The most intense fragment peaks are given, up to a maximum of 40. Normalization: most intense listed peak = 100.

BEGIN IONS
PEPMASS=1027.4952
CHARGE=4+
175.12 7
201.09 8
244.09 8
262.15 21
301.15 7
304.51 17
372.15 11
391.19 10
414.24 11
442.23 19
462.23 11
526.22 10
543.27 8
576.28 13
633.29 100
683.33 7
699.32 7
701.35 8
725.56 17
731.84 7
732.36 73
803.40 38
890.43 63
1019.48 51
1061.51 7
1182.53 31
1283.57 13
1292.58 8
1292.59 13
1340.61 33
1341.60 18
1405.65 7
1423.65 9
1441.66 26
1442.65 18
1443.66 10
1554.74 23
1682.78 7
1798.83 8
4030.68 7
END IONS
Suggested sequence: LM(ox)QEDEAIPTGGAP(ox)GSP(ox)GGLEEIFGSLDSLREEIEQMR - very weak
Measured neutral mass: 4105.952 Da
Fragment assignments: y1 (175.12), b2-17 (244.09), b3-17 (372.15), b5 (633.29), y21(3+) or y13(2+) (803.40), b21-18(2+) (1019.48), b34(3+) (1182.53), y11 (1405.65), b17-17 (1682.78)

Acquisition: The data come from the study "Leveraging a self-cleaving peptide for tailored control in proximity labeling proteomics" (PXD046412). Sample from Homo sapiens. The protease used was trypsin. Measurements were performed with Q Exactive HF as the instrument. Fragment masses are of low resolution, good to about 0.5 m/z.